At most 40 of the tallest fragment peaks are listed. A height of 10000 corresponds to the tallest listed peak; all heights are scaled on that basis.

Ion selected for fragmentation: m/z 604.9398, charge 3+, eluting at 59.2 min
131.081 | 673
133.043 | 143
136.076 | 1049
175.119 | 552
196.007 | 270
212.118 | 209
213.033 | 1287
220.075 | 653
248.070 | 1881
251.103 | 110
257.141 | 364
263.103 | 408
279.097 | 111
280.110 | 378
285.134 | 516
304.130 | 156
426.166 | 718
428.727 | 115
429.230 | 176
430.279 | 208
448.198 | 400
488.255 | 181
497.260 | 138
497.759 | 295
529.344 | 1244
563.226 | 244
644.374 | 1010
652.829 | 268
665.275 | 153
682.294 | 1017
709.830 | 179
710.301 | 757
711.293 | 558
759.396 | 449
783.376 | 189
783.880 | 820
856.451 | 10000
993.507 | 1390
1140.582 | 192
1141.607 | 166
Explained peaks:
- 133.043: Imm-C(cam)
- 136.076: Imm-Y
- 175.119: y1
- 220.075: a2
- 248.070: b2
- 251.103: internal-DY-CO
- 257.141: internal-FH-CO
- 263.103: internal-FD
- 279.097: internal-DY
- 285.134: internal-FH
- 426.166: internal-FDY
- 428.727: y8(2+)
- 430.279: y4
- 448.198: internal-YFH
- 488.255: y9-H2O(2+)
- 497.260: y9(2+)
- 529.344: y5
- 563.226: internal-DYFH
- 644.374: y6
- 709.830: y12(2+)
- 759.396: y7
- 783.376: y13(2+)
- 856.451: y8
- 993.507: y9
- 1140.582: y10
Putative peptide: SC[Carbamidomethyl]FDYFHPDDVALAR
Match probability: 0.99
Theoretical neutral mass: 1811.7937 Da
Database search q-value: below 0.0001
Species: Sordaria macrospora
Neutral mass: 1811.798 Da

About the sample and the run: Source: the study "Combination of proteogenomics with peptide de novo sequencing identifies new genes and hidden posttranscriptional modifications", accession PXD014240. Sample from Sordaria macrospora. Experimental condition: strain: R19027 (wild type); genotype: wild type; genome: PRJNA391581; material: mycelium; time: 7 days; medium: BMM liquid medium; method: trypsin digestion, pH 8. The proteins had been digested by trypsin.